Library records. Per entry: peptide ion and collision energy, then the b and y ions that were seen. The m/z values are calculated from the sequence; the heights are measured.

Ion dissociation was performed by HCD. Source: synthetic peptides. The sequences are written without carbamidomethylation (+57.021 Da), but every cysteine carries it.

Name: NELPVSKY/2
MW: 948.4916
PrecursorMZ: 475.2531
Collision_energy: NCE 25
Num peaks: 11
182.08 40 y1
244.09 539 b2
297.17 110 y5++
310.18 40 y2
353.71 40 y6++
357.18 350 b3
397.21 110 y3
496.28 30 y4
593.33 999 y5
706.41 360 y6
835.46 20 y7

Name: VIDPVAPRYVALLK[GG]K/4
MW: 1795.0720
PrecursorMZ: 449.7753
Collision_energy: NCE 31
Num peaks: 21
147.11 80 y1
213.16 200 b2
251.67 20 y3++
308.21 20 y4++
328.19 100 b3
389.25 240 y2
425.24 30 b4
490.30 450 y12+++
502.33 200 y3
506.28 20 b9++
524.31 20 b5
528.65 20 y13+++
552.85 10 y8++
555.82 10 b10++
601.37 529 y9++
615.42 100 y4
636.89 999 y10++
686.43 619 y11++
734.95 260 y12++
785.52 10 y6
792.47 60 y13++

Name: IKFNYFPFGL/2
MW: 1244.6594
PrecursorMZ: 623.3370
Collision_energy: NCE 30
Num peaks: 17
132.10 310 y1
189.12 729 y2
242.19 110 b2
336.19 170 y3
389.25 50 b3
407.22 60 b6++
433.24 999 y4
455.74 50 b7++
503.30 30 b4
557.79 20 b9++
580.31 380 y5
666.36 180 b5
813.43 509 b6
910.48 70 b7
1057.55 220 b8
1114.57 120 b9
1132.58 60 y9

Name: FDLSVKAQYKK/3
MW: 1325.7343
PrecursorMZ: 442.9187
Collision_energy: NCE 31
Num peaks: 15
147.11 430 y1
263.10 509 b2
275.21 120 y2
376.19 20 b3
383.23 190 y6++
432.77 240 y7++
438.27 100 y3
476.28 779 y8++
532.83 989 y9++
566.33 80 y4
590.34 999 y10++
637.37 390 y5
765.46 350 y6
864.53 110 y7
951.56 150 y8

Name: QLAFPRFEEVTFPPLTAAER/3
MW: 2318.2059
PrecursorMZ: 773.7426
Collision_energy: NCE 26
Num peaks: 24
175.12 30 y1
242.15 80 b2
313.19 40 b3
379.21 40 y7++
427.74 999 y8++
446.24 20 y4
460.26 20 b4
501.27 60 y9++
547.28 30 y5
559.79 20 b9++
609.32 40 b10++
659.84 80 b11++
757.42 310 y7
781.90 10 b13++
854.47 869 y8
930.49 50 y16++
1001.54 100 y9
1004.02 20 y17++
1039.54 130 y18++
1102.59 80 y10
1118.56 30 b9
1217.63 30 b10
1318.68 40 b11
1465.75 90 b12

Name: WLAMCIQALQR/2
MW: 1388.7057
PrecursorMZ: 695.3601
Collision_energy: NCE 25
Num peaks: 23
175.12 50 y1
300.17 480 b2
303.18 70 y2
371.21 340 b3
416.26 70 y3
444.74 40 y7++
487.30 130 y4
502.25 40 b4
510.26 30 y8++
545.78 70 y9++
602.32 40 y10++
615.36 240 y5
662.28 40 b5
728.44 190 y6
775.36 40 b6
888.47 420 y7
903.42 40 b7
974.46 20 b8
1019.51 420 y8
1087.54 20 b9
1090.55 999 y9
1203.63 80 y10
1215.60 10 b10

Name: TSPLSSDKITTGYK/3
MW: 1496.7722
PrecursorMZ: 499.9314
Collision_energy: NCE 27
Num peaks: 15
147.11 20 y1
189.09 210 b2
341.69 10 y6++
367.20 20 y3
405.74 10 y7++
468.25 20 y4
506.77 20 y9++
550.29 170 y10++
569.29 60 y5
606.83 110 y11++
655.35 999 y12++
682.38 30 y6
698.87 70 y13++
1012.53 10 y9
1099.56 40 y10

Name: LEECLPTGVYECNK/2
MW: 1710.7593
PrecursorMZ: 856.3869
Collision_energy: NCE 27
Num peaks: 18
243.13 130 b2
261.16 20 y2
372.18 70 b3
421.19 50 y3
532.21 130 b4
534.24 50 y9++
550.23 50 y4
590.79 10 y10++
645.29 70 b5
713.29 140 y5
812.36 20 y6
869.38 70 y7
970.43 50 y8
999.48 20 b9
1067.48 999 y9
1180.57 100 y10
1340.60 60 y11
1469.64 40 y12

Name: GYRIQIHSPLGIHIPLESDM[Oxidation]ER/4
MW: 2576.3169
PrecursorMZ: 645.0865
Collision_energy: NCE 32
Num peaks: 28
175.12 80 y1
377.19 20 b3
434.74 210 b7++
451.20 70 y3
478.26 350 b8++
491.61 350 b13+++
496.72 549 y8++
553.26 30 y9++
583.33 80 b10++
611.84 789 b11++
618.34 80 b5
653.26 190 y5
668.38 849 b12++
671.37 30 b18+++
731.42 180 b6
736.91 599 b13++
782.30 420 y6
793.45 80 b14++
811.91 60 y14++
855.43 30 y15++
868.48 110 b7
895.38 180 y7
955.51 180 b8
992.44 999 y8
1105.52 50 y9
1222.67 50 b11
1242.58 20 y10
1335.75 200 b12

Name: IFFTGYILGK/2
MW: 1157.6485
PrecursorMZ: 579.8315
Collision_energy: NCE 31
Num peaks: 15
147.11 20 y1
204.13 120 y2
261.16 539 b2
317.22 210 y3
408.23 50 b3
430.30 90 y4
449.76 20 y8++
509.28 20 b4
593.37 40 y5
650.39 250 y6
729.36 30 b6
751.43 430 y7
842.44 10 b7
898.50 999 y8
1045.57 260 y9

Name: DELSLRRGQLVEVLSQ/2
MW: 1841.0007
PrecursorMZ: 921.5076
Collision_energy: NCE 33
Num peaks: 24
147.08 220 y1
234.11 380 y2
245.08 130 b2
347.19 90 y3
358.16 50 b3
445.19 30 b4
446.26 30 y4
464.25 40 b8++
528.28 40 b9++
575.30 20 y5
584.83 40 b10++
634.36 80 b11++
642.87 20 y11++
698.88 699 b12++
714.38 50 b6
742.93 30 y13++
748.41 180 b13++
799.47 460 y14++
804.96 200 b14++
848.47 250 b15++
863.99 999 y15++
870.48 40 b7
1128.64 40 y10
1267.71 10 b11